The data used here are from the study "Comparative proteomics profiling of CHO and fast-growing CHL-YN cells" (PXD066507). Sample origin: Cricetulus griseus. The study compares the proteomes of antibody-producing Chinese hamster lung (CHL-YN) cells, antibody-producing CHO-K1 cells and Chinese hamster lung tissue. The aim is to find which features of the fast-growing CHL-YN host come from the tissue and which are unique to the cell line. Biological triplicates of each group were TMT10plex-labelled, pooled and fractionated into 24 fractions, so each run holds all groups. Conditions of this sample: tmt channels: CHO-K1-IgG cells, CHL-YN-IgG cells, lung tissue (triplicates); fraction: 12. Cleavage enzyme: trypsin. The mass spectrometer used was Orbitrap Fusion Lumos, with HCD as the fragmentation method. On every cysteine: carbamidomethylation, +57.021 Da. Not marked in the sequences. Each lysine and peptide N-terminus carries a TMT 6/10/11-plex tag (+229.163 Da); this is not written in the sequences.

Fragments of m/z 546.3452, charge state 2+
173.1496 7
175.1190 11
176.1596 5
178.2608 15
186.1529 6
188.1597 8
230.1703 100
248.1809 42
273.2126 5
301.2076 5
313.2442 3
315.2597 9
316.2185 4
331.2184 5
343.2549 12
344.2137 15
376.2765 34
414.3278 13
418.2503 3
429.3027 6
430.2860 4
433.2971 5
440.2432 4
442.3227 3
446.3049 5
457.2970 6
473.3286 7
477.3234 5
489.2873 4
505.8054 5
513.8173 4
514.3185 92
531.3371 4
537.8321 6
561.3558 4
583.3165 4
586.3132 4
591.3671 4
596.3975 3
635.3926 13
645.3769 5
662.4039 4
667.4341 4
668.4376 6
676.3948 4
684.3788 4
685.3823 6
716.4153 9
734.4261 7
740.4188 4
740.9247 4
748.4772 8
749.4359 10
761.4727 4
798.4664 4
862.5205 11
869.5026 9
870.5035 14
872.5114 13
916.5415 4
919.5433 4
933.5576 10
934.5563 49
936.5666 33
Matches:
1. GAVGTTK	more likely than not
Observed mass: 1090.676 Da
What each peak is: 376.2765 y1 +K, 477.3234 y2 +T, 635.3926 y4 +GT, 457.2970 b3 +GAV, 514.3185 b4 +G, 716.4153 b6 +TT, 429.3027 a3, 537.8321 prec-NH3++, 230.1703 tag ion